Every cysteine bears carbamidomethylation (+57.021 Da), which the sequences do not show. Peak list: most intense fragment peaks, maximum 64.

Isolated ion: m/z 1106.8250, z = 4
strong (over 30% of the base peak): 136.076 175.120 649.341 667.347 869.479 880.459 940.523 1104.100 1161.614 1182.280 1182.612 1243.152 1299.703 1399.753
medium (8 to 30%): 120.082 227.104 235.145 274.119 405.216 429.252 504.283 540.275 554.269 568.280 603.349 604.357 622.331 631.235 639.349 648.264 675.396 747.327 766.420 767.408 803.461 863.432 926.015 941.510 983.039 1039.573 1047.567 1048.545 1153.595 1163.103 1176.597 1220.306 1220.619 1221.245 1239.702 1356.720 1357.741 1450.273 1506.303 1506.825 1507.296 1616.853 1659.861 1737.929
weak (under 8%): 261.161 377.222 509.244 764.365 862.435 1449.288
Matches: {"VYGSFLVNPESGYNVSLLYDLENLPASKDSIVHQAGMLKR": "99%"}
Mods: none
Protein: Actin-related protein 2/3 complex subunit 2 (ARPC2, O15144)
Species: Homo sapiens
Observed mass: 4423.271 Da
Order not shown by the fragments: V1-F5, P9-E10, S11-Y13, S16-L17, P25-D29, S30-I31, G36-K39
Identified fragments:
- y1, 175.120
- y5, 604.357
- y6, 675.396
- y7, 803.461
- y8, 940.523
- y9, 1039.573
- y11, 1239.702
- y16, 1737.929
- y16^2, 869.479
- y17^2, 926.015
- y18^2, 983.039
- y19^2, 1047.567
- y20^2, 1104.100
- y21^2, 1161.614
- y22^2, 1243.152
- y23^2, 1299.703
- y25^2, 1399.753
- y26^2, 1449.288
- y27^2, 1506.303
- y30^2, 1659.861
- y32^3, 1182.280
- y33^3, 1220.306
- b5, 554.269
- b6, 667.347
- b7, 766.420
- b8, 880.459
- b6-H2O, 649.341
- b8-H2O, 862.435
- b8-NH3, 863.432
- a2, 235.145
- a6, 639.349
- int PE, 227.104
- int FL, 261.161
- int GSFL, 405.216
- int PESGYN, 648.264
- immonium F, 120.082
- immonium Y, 136.076
- y32^3 iso1, 1182.612

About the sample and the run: organism=Homo sapiens. The sample: material: cell line; strain: OVCA433. The enzyme used for digestion was trypsin. Fragmented using HCD.